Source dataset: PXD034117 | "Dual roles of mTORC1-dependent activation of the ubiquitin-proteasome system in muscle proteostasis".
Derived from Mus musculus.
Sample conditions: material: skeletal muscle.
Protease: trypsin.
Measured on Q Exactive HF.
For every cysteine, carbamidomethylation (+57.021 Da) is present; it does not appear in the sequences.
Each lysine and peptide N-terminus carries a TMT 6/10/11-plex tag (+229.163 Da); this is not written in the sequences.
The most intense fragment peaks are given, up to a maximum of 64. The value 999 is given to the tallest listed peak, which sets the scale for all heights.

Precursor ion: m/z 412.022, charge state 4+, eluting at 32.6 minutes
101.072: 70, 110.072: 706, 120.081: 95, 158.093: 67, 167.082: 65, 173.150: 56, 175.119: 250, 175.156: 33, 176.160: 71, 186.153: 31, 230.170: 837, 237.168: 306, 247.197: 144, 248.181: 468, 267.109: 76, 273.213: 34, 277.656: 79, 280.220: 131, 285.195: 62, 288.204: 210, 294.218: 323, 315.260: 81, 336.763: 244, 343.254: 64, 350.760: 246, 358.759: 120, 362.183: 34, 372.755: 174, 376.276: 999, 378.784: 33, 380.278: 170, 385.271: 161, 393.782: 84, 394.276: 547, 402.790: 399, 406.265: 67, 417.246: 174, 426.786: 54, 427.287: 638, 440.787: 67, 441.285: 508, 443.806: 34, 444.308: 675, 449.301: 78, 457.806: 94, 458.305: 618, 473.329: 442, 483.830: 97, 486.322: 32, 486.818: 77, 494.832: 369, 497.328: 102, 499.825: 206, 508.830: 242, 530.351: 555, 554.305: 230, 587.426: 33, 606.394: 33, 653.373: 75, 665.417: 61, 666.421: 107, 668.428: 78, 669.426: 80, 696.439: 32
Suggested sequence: KLSQTVGPK (near certain)
PTMs: only the fixed ones; Bond coverage: 8 of 8; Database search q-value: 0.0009; Source protein: Nascent polypeptide-associated complex subunit alpha, muscle-specific form (Naca, P70670); Protein's organism: Mus musculus
Annotation: {"immonium Q": 101.072, "cleaved tag": 230.170, "y2++": 237.168, "b1++": 294.218, "b2++": 350.760, "y1+": 376.276, "b3-H2O++": 385.271, "b3++": 394.276, "b4-H2O++": 449.301, "b4++": 458.305, "y2+": 473.329, "b5-H2O++": 499.825, "b5++": 508.830, "y3+": 530.351, "b1+": 587.426}